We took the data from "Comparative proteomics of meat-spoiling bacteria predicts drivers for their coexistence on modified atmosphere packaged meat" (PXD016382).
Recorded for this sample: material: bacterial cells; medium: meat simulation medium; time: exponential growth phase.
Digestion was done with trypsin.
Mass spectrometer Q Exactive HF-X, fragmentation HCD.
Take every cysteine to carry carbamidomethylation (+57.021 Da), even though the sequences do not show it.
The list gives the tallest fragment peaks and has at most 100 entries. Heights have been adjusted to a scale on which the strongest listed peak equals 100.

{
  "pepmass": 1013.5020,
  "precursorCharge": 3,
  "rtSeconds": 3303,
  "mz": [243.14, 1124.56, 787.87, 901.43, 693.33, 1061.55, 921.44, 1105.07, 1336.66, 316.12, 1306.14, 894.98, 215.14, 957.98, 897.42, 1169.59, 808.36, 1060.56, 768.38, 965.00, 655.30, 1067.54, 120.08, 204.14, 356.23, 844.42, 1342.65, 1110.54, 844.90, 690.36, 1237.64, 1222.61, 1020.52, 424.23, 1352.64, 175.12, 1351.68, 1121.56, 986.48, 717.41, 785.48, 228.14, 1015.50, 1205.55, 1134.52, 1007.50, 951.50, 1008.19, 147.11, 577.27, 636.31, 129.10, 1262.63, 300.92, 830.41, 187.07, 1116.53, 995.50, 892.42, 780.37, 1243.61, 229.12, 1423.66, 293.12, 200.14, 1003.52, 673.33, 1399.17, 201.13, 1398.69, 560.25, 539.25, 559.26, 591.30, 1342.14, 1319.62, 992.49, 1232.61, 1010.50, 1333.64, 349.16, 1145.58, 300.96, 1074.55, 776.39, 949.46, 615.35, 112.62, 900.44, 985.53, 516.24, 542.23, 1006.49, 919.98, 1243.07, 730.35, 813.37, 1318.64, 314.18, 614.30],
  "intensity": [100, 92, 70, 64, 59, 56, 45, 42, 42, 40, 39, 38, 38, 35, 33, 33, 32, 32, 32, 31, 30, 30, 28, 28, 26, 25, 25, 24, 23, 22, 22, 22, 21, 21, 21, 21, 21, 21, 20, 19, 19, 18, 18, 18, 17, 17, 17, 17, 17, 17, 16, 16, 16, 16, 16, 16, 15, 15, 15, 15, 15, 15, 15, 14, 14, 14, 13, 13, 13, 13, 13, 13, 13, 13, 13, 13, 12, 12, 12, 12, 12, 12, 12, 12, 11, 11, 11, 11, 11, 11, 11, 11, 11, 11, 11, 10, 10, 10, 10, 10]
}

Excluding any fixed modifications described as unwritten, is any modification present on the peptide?
Yes, it carries oxidation on M24.

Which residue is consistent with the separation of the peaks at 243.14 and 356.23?
Gap of 113.09 observed, consistent with residue mass 113.08 for leucine or isoleucine (L/I).

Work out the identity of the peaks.
175.12 [y1 +R], 655.30 [y5], 768.38 [y6 +L], 897.42 [y7 +E], 1010.50 [y8 +L], 1067.54 [y9 +G], 1124.56 [y10 +G], 1237.64 [y11 +L], 1351.68 [y12 +N], 1342.14 [y24(2+)], 1398.69 [y25(2+) +I], 243.14 [b2 +IE], 356.23 [b3 +I], 1007.50 [b9], 1243.61 [b11 +VH], 730.35 [b13(2+) +TD], 787.87 [b14(2+) +D], 844.42 [b15(2+) +I], 901.43 [b16(2+) +N], 957.98 [b17(2+) +L], 986.48 [b18(2+) +G], 591.30 [y5-CH4SO], 992.49 [y8-H2O], 1060.56 [y10-CH4SO], 1333.64 [y24-NH3(2+)], 892.42 [b16-H2O(2+)], 949.46 [b17-NH3(2+)], 1006.49 [b19-NH3(2+)], 215.14 [a2], 228.14 [internal-LGG], 314.18 [internal-EIA], 316.12 [internal-EAD], 120.08 [imm F], 1342.65 [y24(2+) iso1]

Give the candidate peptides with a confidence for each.
IEIAQEADHVHTDDINLGGLELGM[Oxidation]FER
Probability correct: 99%
Other candidates: nothing close

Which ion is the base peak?
At m/z 243.14 the ion is b2, which denotes the first 2 residues (IE), charge 1+.